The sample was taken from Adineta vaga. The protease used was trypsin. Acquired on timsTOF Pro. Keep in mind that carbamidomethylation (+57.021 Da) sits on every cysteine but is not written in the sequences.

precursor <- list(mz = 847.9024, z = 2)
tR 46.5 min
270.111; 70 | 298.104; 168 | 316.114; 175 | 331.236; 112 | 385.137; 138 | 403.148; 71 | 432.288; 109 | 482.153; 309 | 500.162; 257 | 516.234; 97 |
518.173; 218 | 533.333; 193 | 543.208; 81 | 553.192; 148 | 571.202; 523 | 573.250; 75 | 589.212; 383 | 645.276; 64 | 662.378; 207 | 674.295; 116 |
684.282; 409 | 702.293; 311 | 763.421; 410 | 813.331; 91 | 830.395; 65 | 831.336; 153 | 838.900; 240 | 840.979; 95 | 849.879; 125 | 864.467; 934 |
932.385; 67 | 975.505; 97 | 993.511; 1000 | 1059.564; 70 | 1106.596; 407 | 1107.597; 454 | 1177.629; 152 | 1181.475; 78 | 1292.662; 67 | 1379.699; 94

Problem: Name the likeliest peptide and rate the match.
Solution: {"EGESDALETTETTLAK": "99%"}

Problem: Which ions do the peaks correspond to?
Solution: 331.236 y3, 432.288 y4, 533.333 y5, 662.378 y6, 763.421 y7, 864.467 y8, 993.511 y9, 1106.596 y10, 1177.629 y11, 1292.662 y12, 1379.699 y13, 316.114 b3, 403.148 b4, 518.173 b5, 589.212 b6, 702.293 b7, 831.336 b8, 932.385 b9, 975.505 y9-H2O, 298.104 b3-H2O, 385.137 b4-H2O, 500.162 b5-H2O, 571.202 b6-H2O, 684.282 b7-H2O, 813.331 b8-H2O, 838.900 parent-H2O++, 1107.597 y10 isotope

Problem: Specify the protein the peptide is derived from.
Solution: non-specific serine/threonine protein kinase (EDS130_LOCUS4074, A0A813RT56, Adineta ricciae), residues 1216 to 1231 (not unique: other genes encoding it, 2).